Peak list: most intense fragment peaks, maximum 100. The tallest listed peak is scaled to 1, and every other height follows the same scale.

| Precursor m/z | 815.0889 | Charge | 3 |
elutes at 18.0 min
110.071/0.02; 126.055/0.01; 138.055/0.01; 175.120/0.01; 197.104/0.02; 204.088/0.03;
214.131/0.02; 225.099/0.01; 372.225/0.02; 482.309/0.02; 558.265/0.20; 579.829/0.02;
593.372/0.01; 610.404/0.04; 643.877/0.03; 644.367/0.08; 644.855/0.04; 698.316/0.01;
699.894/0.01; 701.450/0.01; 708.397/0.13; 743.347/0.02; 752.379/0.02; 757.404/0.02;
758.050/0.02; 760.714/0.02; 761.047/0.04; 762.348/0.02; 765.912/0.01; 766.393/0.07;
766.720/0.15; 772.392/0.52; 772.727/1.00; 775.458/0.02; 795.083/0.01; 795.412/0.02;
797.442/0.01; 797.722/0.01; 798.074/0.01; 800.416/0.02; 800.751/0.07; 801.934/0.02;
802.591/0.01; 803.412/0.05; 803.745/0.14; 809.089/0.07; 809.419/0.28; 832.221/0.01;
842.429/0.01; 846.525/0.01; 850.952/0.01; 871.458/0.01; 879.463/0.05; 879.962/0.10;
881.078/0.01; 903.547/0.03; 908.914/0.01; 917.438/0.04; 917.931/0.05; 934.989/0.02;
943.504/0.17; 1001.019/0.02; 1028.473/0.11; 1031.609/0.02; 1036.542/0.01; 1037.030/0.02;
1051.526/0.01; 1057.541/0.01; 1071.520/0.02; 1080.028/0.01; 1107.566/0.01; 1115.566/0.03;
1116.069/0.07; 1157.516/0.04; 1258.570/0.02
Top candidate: GRGTADGAGVADETHQGPRPPLRK (confidence 99%)
Molecular formula: C101H167N37O34 | Theoretical neutral mass: 2442.2476 Da | Error: -1.1 ppm | Matched intensity: 39% | Backbone bonds with an ion: 13 of 23 | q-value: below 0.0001 | Observed mass: 2442.245 Da | Stretches of unproven order: G1-R2, G3-T4, G7-A8, V10-A11, G17-R19, P20-K24
Peak identities: 610.404 y5, 643.877 y11++, 708.397 y12++, 765.912 y13++, 850.952 y15++, 879.463 y16++, 943.504 y18++, 1001.019 y19++, 1036.542 y20++, 1115.566 y22++, 214.131 b2, 558.265 b6, 743.347 b9, 1028.473 b12, 1157.516 b13, 1258.570 b14, 698.316 b15++, 762.348 b16++, 917.438 b19++, 593.372 y5-NH3, 846.525 y7-NH3, 903.547 y8-NH3, 1031.609 y9-NH3, 699.894 y12-NH3++, 757.404 y13-NH3++, 934.989 y18-NH3++, 197.104 b2-NH3, 908.914 b19-NH3++, 809.089 parent-H2O+++, 809.419 parent-NH3+++, 110.071 imm. H, 879.962 y16++ 13C, 1116.069 y22++ 13C

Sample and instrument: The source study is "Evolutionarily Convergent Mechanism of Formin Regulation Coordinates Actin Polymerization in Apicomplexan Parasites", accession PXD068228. Organism of origin: Toxoplasma gondii ME49. Sample conditions: strain: ME49; extract: in-gel tryptic digest. Protease for the digest: trypsin. Data were collected on Orbitrap Eclipse.